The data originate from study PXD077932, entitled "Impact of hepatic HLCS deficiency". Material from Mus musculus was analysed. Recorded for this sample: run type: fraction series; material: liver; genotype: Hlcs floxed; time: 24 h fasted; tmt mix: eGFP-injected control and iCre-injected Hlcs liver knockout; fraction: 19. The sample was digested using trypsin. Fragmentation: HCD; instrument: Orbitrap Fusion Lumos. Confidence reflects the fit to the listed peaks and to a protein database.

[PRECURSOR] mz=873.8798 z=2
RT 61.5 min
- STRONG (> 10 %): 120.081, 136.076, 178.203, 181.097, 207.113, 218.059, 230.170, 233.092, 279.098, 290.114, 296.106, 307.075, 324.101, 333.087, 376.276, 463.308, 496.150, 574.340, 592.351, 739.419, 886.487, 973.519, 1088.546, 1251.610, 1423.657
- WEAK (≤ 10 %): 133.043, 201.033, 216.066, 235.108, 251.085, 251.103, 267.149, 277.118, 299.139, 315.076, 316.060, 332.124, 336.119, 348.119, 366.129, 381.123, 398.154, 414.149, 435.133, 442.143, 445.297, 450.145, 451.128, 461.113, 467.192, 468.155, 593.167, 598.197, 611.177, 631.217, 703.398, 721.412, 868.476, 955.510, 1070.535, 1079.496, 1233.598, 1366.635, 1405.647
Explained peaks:
- y1 +K[TMT6plex], 376.276
- y2 +S, 463.308
- y3 +E, 592.351
- y4 +F, 739.419
- y5 +F, 886.487
- y6 +S, 973.519
- y7 +D, 1088.546
- y8 +Y, 1251.610
- y9 +D, 1366.635
- y10 +G, 1423.657
- b2 +YC[Carbamidomethyl], 324.101
- b3 +G, 381.123
- b4 +D, 496.150
- y2-18, 445.297
- y3-18, 574.340
- y4-18, 721.412
- y5-18, 868.476
- y6-18, 955.510
- y7-18, 1070.535
- y8-18, 1233.598
- y10-18, 1405.647
- a2, 296.106
- a4, 468.155
- int. SF-28, 207.113
- int. C[Carbamidomethyl]G, 218.059
- int. SF, 235.108
- int. DY-28, 251.103
- int. FE, 277.118
- int. DY, 279.098
- int. C[Carbamidomethyl]GD, 333.087
- int. GDY, 336.119
- int. YDS-18, 348.119
- int. YDS, 366.129
- F immonium, 120.081
- C(cam) immonium, 133.043
- Y immonium, 136.076
- tag ion, 230.170
Candidate: YC[Carbamidomethyl]GDYDSFFESK[TMT6plex]
Posterior probability: 0.99
Competing matches: none found
Monoisotopic mass: 1745.7446 Da
Explained intensity: 81%
Species: Mus musculus
Order taken from the database: Y1-C2